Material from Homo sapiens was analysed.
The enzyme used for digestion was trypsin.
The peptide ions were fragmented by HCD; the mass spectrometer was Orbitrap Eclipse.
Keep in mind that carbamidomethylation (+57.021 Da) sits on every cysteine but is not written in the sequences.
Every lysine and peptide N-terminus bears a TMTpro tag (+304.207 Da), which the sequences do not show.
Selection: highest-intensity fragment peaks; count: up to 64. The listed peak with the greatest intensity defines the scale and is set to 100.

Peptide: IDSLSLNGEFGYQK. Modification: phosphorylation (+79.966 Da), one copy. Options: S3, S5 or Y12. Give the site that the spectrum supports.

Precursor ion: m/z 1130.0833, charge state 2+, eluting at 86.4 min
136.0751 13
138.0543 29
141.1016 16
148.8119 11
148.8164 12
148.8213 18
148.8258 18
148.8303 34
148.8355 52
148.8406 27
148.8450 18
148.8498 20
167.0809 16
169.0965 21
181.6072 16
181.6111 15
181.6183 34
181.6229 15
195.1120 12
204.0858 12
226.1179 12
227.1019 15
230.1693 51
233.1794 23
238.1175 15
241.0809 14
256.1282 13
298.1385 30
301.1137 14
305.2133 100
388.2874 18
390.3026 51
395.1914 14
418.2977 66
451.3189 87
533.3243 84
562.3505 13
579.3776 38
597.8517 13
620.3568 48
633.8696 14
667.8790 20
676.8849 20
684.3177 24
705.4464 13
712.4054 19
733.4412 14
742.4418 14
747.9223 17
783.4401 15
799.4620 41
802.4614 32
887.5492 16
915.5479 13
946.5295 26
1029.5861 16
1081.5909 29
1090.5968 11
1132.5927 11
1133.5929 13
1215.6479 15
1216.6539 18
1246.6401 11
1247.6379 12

The site of modification is S5; the peptide is IDSLS[+79.9663]LNGEFGYQK. Looking at b(3) at 620.3568 and b(4) at 733.4412, the match is with S5, not with S3. Ion evidence (y(3) at 742.4418, y(4) at 799.4620 and y(5) at 946.5295) fits S5, not Y12.

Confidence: confident, 99%
Peak annotations: 451.3189 [y(1)], 579.3776 [y(2)], 742.4418 [y(3)], 799.4620 [y(4)], 946.5295 [y(5)], 1132.5927 [y(7)], 1246.6401 [y(8)], 418.2977 [b(1)], 533.3243 [b(2)], 620.3568 [b(3)], 733.4412 [b(4)], 562.3505 [y(2)-NH3], 802.4614 [b(5)-H3PO4], 915.5479 [b(6)-H3PO4], 1029.5861 [b(7)-H3PO4], 1215.6479 [b(9)-H3PO4], 390.3026 [a(1)], 705.4464 [a(4)], 301.1137 [NGE internal], 136.0751 [immonium Y], 305.2133 [cleaved tag], 1133.5929 [y(7) iso1], 1216.6539 [b(9)-H3PO4 iso1], 1247.6379 [y(8) iso1]